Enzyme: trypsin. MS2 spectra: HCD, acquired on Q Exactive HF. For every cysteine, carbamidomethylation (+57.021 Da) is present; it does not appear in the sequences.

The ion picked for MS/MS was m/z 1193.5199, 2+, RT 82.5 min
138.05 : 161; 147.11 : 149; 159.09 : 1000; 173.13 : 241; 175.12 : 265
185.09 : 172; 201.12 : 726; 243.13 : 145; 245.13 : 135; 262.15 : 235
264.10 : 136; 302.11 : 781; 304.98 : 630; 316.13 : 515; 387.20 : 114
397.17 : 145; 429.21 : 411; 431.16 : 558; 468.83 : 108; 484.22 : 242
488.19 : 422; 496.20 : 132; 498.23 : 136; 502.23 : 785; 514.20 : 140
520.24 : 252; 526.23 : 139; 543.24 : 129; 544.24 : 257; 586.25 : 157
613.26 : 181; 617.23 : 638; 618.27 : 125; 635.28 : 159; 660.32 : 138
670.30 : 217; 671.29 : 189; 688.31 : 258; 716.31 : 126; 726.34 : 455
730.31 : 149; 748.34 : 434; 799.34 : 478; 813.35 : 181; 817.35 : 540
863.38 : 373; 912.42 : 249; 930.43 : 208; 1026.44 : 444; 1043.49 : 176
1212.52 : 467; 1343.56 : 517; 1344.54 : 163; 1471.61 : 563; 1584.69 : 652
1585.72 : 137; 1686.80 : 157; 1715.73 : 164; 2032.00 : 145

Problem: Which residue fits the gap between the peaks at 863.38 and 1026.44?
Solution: Peak-to-peak difference 163.06; matches tyrosine (Y), residue mass 163.06.

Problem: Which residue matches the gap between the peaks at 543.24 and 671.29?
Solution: The match is glutamine (Q): gap 128.05, residue mass 128.06.

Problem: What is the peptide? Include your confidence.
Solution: SPETQQMLQMWYDLDEESR
Est. probability: 99%
Other possibilities: -

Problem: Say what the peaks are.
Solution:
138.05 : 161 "n/a"; 147.11 : 149 "n/a"; 159.09 : 1000 "immonium W"; 173.13 : 241 "n/a"; 175.12 : 265 "y1"
185.09 : 172 "b2"; 201.12 : 726 "n/a"; 243.13 : 145 "n/a"; 245.13 : 135 "n/a"; 262.15 : 235 "y2"
264.10 : 136 "n/a"; 302.11 : 781 "n/a"; 304.98 : 630 "n/a"; 316.13 : 515 "n/a"; 387.20 : 114 "n/a"
397.17 : 145 "b4-H2O"; 429.21 : 411 "n/a"; 431.16 : 558 "n/a"; 468.83 : 108 "n/a"; 484.22 : 242 "n/a"
488.19 : 422 "n/a"; 496.20 : 132 "n/a"; 498.23 : 136 "n/a"; 502.23 : 785 "y4-H2O"; 514.20 : 140 "n/a"
520.24 : 252 "y4"; 526.23 : 139 "n/a"; 543.24 : 129 "b5"; 544.24 : 257 "n/a"; 586.25 : 157 "n/a"
613.26 : 181 "n/a"; 617.23 : 638 "n/a"; 618.27 : 125 "n/a"; 635.28 : 159 "n/a"; 660.32 : 138 "n/a"
670.30 : 217 "n/a"; 671.29 : 189 "b6"; 688.31 : 258 "n/a"; 716.31 : 126 "n/a"; 726.34 : 455 "n/a"
730.31 : 149 "n/a"; 748.34 : 434 "y6"; 799.34 : 478 "n/a"; 813.35 : 181 "n/a"; 817.35 : 540 "n/a"
863.38 : 373 "y7"; 912.42 : 249 "n/a"; 930.43 : 208 "n/a"; 1026.44 : 444 "y8"; 1043.49 : 176 "b9"
1212.52 : 467 "y9"; 1343.56 : 517 "y10"; 1344.54 : 163 "n/a"; 1471.61 : 563 "y11"; 1584.69 : 652 "y12"
1585.72 : 137 "n/a"; 1686.80 : 157 "n/a"; 1715.73 : 164 "y13"; 2032.00 : 145 "n/a"

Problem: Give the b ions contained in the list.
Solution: b2, b5, b6 and b9.